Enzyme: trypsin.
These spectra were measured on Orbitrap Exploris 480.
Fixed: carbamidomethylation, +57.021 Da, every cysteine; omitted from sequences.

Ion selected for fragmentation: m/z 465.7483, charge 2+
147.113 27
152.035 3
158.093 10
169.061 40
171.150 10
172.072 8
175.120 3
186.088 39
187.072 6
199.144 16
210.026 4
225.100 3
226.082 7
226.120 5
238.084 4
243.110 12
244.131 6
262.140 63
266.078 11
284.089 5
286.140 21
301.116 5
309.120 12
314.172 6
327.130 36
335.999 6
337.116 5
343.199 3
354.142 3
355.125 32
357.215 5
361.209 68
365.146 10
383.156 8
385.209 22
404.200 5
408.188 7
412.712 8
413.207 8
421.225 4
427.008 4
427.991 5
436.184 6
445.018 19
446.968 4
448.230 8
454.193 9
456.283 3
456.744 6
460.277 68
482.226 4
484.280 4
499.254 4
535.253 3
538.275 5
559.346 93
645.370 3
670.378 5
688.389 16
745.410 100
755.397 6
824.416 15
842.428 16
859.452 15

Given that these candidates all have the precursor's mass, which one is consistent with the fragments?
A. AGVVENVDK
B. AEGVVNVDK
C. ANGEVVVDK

C, that is, ANGEVVVDK.

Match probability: 0.99
Identified fragments: 147.113 -> y_1, 158.093 -> a_2, 169.061 -> b_2-NH3, 171.150 -> int(VV-CO), 172.072 -> int(NG), 186.088 -> b_2, 187.072 -> int(GE), 199.144 -> int(VV), 225.100 -> b_3-H2O, 226.082 -> b_3-NH3, 243.110 -> b_3, 244.131 -> y_2-H2O, 262.140 -> y_2, 286.140 -> int(GEV), 301.116 -> int(NGE), 314.172 -> int(VVD), 343.199 -> y_3-H2O, 354.142 -> b_4-H2O, 355.125 -> b_4-NH3, 361.209 -> y_3, 385.209 -> int(GEVV), 421.225 -> y_8-H2O++, 454.193 -> b_5-NH3, 456.744 -> parent-H2O++, 460.277 -> y_4, 559.346 -> y_5, 670.378 -> y_6-H2O, 688.389 -> y_6, 745.410 -> y_7, 842.428 -> y_8-NH3, 859.452 -> y_8